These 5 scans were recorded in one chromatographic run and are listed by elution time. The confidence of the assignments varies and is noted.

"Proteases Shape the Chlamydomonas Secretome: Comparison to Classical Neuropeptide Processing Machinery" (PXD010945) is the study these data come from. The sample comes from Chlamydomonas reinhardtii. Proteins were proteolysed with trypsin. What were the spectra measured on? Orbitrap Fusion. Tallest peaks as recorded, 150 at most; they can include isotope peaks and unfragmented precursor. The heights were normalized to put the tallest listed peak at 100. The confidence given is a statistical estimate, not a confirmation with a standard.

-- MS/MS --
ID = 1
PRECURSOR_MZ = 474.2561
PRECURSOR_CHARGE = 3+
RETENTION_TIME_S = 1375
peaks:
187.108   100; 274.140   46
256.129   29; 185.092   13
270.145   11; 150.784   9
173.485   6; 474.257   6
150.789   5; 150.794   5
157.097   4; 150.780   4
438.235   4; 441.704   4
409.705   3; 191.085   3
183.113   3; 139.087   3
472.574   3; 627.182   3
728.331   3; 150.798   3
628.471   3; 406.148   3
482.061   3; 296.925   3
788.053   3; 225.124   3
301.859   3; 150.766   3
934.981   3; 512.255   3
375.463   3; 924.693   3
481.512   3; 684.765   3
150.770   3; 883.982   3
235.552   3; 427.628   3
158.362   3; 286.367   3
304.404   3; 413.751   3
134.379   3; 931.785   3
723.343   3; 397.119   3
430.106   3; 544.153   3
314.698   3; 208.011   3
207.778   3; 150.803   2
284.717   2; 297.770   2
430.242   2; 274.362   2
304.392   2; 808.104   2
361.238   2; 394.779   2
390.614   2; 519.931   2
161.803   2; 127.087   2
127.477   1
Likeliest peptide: no reliable match

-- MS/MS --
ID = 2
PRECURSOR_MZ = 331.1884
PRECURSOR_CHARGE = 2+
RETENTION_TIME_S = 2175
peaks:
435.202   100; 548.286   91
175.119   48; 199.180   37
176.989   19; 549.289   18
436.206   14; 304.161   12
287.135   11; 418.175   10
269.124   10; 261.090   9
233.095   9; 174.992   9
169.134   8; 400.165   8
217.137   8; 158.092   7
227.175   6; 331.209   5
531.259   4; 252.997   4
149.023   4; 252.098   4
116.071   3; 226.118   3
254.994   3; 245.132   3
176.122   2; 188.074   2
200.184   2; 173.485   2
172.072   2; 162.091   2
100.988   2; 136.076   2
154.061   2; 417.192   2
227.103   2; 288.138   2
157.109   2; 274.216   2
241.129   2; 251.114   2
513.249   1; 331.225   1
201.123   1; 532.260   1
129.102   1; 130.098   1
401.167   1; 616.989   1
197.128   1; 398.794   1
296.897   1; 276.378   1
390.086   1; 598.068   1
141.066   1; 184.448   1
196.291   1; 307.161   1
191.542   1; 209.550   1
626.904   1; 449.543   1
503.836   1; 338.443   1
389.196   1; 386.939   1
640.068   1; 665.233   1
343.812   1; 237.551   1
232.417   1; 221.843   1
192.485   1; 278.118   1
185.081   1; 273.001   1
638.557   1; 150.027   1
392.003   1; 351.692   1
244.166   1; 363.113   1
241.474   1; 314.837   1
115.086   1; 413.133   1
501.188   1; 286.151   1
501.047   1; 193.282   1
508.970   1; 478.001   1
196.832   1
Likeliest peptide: unidentified

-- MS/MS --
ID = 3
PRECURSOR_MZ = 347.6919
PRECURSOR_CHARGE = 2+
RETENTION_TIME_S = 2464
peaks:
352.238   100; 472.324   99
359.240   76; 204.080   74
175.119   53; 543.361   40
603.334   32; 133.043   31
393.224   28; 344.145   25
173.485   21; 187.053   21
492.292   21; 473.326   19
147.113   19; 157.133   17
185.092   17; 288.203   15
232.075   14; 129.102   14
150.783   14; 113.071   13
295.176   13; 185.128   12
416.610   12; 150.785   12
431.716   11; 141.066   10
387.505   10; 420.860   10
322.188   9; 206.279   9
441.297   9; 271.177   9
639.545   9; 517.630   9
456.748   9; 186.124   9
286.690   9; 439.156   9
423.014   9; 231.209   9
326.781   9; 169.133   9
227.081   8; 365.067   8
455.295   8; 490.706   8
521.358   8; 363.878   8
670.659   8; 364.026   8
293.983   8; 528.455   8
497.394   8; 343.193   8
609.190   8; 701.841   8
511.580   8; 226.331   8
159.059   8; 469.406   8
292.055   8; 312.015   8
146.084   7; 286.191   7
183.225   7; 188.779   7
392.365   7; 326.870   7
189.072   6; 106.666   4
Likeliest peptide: no reliable match

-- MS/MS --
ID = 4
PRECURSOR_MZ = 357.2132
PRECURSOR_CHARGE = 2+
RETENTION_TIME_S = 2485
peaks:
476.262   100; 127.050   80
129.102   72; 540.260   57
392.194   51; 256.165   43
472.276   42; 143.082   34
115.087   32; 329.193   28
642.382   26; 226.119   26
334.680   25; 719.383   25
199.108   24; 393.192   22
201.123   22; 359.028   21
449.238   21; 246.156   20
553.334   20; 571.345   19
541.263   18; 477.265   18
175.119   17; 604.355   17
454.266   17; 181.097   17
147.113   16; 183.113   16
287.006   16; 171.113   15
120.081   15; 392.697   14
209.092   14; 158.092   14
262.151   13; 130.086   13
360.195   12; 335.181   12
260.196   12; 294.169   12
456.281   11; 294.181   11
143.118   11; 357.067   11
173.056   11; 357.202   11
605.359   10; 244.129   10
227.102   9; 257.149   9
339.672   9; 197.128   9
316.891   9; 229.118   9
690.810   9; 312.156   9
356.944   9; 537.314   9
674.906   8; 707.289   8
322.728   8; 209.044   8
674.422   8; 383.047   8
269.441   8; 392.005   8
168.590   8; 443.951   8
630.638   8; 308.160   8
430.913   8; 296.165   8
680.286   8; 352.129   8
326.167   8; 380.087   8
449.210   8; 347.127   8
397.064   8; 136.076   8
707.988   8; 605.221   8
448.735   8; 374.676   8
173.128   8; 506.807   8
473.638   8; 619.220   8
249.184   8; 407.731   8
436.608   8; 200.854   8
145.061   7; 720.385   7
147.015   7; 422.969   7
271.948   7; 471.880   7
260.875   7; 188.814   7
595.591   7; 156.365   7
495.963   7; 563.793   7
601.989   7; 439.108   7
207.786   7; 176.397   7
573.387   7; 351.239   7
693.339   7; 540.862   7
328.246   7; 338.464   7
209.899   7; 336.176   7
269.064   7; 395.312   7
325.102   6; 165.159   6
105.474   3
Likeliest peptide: unidentified

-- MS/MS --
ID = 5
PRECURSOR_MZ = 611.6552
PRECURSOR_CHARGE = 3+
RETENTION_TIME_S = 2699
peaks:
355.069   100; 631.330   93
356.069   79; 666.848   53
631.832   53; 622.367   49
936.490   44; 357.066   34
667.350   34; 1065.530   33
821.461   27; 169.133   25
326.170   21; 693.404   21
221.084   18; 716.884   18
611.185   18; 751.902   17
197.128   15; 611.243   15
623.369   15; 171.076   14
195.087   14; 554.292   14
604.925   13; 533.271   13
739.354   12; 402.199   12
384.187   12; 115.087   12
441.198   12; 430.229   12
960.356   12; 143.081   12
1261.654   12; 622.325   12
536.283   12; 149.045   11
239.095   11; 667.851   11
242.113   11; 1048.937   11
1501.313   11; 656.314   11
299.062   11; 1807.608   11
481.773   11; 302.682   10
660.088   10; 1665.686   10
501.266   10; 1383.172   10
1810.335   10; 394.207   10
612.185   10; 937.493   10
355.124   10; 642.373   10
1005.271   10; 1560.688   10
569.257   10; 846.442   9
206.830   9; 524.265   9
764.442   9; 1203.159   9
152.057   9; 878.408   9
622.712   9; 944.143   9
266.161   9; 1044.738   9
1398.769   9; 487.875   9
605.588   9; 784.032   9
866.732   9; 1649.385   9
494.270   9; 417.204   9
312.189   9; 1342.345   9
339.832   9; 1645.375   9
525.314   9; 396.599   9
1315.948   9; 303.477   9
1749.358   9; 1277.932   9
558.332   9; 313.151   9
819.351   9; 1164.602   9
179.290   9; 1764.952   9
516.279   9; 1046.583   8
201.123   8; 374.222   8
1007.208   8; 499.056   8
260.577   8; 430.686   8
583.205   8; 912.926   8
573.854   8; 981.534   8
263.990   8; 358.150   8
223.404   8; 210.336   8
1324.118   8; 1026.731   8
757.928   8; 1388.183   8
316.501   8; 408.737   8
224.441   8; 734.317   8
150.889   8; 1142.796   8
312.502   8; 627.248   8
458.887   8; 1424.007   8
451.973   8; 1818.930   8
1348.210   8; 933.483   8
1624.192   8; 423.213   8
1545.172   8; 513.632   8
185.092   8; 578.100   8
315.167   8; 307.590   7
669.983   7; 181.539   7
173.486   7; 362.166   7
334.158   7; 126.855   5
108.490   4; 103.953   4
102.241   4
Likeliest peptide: no reliable match